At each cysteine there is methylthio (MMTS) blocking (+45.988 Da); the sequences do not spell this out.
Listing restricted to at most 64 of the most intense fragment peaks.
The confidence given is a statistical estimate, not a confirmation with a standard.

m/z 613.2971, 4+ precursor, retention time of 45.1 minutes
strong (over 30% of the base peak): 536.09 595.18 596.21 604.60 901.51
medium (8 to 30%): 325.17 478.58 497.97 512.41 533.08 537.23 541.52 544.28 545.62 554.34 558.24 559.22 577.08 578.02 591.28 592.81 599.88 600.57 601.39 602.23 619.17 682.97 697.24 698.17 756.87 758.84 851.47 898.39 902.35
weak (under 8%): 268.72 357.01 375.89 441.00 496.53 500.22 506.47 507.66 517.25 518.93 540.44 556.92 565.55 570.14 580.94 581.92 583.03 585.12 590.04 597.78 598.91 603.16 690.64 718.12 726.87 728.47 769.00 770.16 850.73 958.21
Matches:
- RIEHITDEIEQSTSDYEKEK (confidence 99%)
Mods: none
Formula: C103H164N28O41
Calculated monoisotopic mass: 2449.1609 Da
Bonds covered: 9 of 19
Precursor neutral mass: 2449.159 Da
Residues whose order the peaks leave open: R1-H4, D7-E8, S12-T13, S14-Y16, E17-K20
What each peak is: b4 = 536.09, y15^2 = 901.51, b8^2 = 497.97, b9^2 = 554.34, b11^2 = 682.97, y4 = 533.08, y15^3 = 601.39, b10^2 = 619.17, b5^2 = 325.17, b4 iso1 = 537.23, y7 = 898.39, b4^2 = 268.72, y16^2 = 958.21, b6^2 = 375.89

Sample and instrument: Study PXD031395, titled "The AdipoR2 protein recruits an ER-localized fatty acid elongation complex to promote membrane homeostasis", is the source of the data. The study covers Caenorhabditis elegans and Homo sapiens. The sample: material: whole worms; extract: anti-HA immunoprecipitate; method: Orbitrap Fusion, CID ion trap. The proteins were cleaved with trypsin. The method of fragmentation was CID. Fragment m/z values are accurate only to about 0.5.